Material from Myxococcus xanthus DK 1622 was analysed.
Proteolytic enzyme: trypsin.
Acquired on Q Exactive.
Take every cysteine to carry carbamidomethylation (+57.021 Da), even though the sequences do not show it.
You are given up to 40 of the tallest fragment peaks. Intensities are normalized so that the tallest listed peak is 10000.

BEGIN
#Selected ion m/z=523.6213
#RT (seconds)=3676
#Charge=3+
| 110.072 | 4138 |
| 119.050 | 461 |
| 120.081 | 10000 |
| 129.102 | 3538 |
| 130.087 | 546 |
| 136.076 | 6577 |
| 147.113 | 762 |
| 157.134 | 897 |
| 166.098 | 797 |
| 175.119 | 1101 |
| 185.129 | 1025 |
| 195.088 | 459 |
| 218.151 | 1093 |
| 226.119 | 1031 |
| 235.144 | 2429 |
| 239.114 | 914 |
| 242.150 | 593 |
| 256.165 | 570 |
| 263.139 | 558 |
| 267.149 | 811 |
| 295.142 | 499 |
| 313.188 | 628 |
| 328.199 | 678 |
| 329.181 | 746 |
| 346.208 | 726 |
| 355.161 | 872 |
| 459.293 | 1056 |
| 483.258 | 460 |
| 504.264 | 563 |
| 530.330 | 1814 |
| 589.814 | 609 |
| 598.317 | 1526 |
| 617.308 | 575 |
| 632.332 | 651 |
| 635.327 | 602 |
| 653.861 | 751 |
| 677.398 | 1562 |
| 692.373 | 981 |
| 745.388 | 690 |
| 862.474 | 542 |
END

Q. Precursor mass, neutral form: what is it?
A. M = (m/z − 1.00728) × 3 = 1567.842 Da.

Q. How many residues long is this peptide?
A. 13 residues long.

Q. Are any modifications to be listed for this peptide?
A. No.

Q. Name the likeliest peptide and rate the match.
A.
#1 YVKPQEFFALQAK, probability 99%

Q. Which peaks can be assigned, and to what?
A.
- 147.113: y1+ +K
- 218.151: y2+ +A
- 346.208: y3+ +Q
- 459.293: y4+ +L
- 530.330: y5+ +A
- 677.398: y6+ +F
- 589.814: y10++
- 653.861: y11++ +K
- 263.139: b2+ +YV
- 745.388: b6+
- 129.102: y1-H2O+
- 130.087: y1-NH3+
- 328.199: y3-H2O+
- 329.181: y3-NH3+
- 235.144: a2+
- 157.134: int AL-CO
- 185.129: int AL
- 226.119: int PQ
- 242.150: int LQ
- 267.149: int FF-CO
- 295.142: int FF
- 313.188: int ALQ
- 355.161: int PQE
- 483.258: int KPQE
- 120.081: imm. F
- 136.076: imm. Y

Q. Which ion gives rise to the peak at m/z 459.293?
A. m/z 459.293 is labelled y4+, which refers to the last 4 residues (LQAK), charge 1+.

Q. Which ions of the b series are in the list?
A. b2 and b6.

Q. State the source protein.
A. GTP pyrophosphokinase (relA, O52177), residues 210 to 222; the same sequence is also encoded elsewhere (other genes: 1).